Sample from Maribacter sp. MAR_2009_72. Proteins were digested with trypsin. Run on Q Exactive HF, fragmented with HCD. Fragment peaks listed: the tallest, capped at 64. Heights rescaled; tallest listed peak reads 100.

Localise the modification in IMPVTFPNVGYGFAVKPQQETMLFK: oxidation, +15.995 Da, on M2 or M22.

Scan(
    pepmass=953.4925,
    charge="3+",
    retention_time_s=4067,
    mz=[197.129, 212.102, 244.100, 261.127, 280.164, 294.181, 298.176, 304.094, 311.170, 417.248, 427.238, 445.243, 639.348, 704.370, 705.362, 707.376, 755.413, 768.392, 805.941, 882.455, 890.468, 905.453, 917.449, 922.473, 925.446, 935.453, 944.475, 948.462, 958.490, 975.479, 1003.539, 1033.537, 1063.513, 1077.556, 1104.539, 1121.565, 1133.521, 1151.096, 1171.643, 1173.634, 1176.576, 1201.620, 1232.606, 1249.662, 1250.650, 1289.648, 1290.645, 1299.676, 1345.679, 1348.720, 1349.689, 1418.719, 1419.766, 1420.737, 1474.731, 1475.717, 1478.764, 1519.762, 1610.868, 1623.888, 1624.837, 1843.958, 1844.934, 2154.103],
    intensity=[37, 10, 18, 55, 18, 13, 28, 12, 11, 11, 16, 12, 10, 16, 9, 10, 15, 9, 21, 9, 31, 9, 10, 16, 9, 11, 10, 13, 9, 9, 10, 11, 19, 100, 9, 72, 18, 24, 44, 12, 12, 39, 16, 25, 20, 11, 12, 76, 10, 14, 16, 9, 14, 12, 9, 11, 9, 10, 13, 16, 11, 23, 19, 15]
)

The modification is placed on M2, which gives IM[+15.9949]PVTFPNVGYGFAVKPQQETMLFK. M2 accounts for y(19)^2 at 1077.556, y(9) at 1121.565 and y(23)^2 at 1299.676, which M22 cannot do.

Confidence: 99%
Fragment annotation: [(197.129, "b(2)-CH4SO"), (212.102, "internal-PN"), (261.127, "b(2)"), (280.164, "internal-PVT-H2O"), (294.181, "y(2)"), (298.176, "internal-PVT"), (311.170, "y(5)-H2O^2"), (445.243, "internal-PVTF"), (639.348, "y(5)"), (705.362, "b(6)"), (768.392, "y(6)"), (922.473, "y(16)^2"), (1077.556, "y(19)^2"), (1104.539, "y(9)-NH3"), (1121.565, "y(9)"), (1151.096, "y(20)^2"), (1201.620, "y(21)^2"), (1249.662, "y(10)"), (1299.676, "y(23)^2"), (1348.720, "y(11)"), (1419.766, "y(12)"), (1843.958, "y(16)"), (2154.103, "y(19)")]